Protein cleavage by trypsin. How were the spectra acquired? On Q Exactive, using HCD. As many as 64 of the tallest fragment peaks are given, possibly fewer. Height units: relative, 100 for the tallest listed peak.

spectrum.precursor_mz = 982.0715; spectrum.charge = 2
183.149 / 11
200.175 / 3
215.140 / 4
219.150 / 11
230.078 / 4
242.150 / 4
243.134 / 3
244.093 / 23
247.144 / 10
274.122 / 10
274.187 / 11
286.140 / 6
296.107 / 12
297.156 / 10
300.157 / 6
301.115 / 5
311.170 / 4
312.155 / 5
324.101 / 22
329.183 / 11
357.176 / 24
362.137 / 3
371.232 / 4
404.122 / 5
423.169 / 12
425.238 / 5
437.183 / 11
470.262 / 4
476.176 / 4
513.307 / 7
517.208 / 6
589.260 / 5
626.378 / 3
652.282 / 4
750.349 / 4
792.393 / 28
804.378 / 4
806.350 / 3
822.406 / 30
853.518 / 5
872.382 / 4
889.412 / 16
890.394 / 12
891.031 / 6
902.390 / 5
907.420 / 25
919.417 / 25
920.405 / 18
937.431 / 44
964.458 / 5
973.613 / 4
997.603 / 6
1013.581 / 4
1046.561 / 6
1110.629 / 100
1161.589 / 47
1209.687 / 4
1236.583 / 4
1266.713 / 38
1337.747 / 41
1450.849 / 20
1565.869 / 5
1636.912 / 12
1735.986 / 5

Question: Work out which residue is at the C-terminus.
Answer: Arginine (R).

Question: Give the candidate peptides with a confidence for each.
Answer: KVVADIAGVPAQINIAEVR
Reliability: almost certain

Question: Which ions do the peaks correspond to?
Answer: 274.187 [y2], 1013.581 [y9], 1110.629 [y10], 1209.687 [y11], 1266.713 [y12], 1337.747 [y13], 1450.849 [y14], 1565.869 [y15], 1636.912 [y16], 1735.986 [y17], 513.307 [b5], 626.378 [b6], 853.518 [b9], 200.175 [a2], 242.150 [int IAG], 286.140 [int VAD], 297.156 [int PAQ], 300.157 [int ADI], 357.176 [int DIAG]

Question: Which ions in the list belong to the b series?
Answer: b5, b6 and b9.

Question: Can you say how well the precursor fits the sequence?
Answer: The computed m/z is 982.0704; the error is therefore +1.1 ppm.